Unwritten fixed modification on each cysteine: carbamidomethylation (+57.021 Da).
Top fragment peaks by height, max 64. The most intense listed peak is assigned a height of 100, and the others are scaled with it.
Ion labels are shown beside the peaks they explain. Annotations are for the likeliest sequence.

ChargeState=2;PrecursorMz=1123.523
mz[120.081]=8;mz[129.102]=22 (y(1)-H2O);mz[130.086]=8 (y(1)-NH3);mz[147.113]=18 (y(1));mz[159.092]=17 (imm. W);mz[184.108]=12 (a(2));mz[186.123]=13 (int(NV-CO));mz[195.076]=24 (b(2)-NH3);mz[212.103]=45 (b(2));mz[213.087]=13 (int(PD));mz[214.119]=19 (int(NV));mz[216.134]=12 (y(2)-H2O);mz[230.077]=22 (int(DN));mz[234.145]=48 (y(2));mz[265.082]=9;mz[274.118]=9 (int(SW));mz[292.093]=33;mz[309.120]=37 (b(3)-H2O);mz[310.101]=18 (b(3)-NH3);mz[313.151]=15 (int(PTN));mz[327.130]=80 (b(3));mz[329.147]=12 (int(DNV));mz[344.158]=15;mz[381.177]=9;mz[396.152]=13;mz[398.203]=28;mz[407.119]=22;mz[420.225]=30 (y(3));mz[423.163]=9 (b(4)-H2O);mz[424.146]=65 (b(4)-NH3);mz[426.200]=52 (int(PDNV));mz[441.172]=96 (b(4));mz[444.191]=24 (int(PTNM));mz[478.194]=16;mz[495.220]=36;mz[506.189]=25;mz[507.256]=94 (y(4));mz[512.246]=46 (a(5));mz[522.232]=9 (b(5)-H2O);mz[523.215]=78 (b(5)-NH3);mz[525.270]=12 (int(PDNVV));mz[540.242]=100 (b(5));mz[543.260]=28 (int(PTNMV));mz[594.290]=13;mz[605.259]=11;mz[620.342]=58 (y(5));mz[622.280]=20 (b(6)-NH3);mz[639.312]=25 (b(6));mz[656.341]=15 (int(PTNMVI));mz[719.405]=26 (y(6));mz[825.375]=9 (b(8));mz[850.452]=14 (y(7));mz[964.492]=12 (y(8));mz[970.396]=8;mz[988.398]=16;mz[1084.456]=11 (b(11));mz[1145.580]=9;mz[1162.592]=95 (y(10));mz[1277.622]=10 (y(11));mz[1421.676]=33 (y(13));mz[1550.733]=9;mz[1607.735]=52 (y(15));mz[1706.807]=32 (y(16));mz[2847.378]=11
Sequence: NPDNVVGEGSDPTNMVISWSK (confident)
Calculated mass: 2245.0321 Da
Explained intensity: 84%
Bonds covered: 16 of 20
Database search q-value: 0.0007
Neutral mass: 2245.031 Da
Stretches of unproven order: N1-P2, G7-E8, G9-S10, P12-T13

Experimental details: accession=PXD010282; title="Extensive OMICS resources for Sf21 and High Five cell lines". Species listed for the study: Spodoptera frugiperda and Trichoplusia ni. The digestion used trypsin. Charge deconvolution was applied to those fragments whose charge was readable.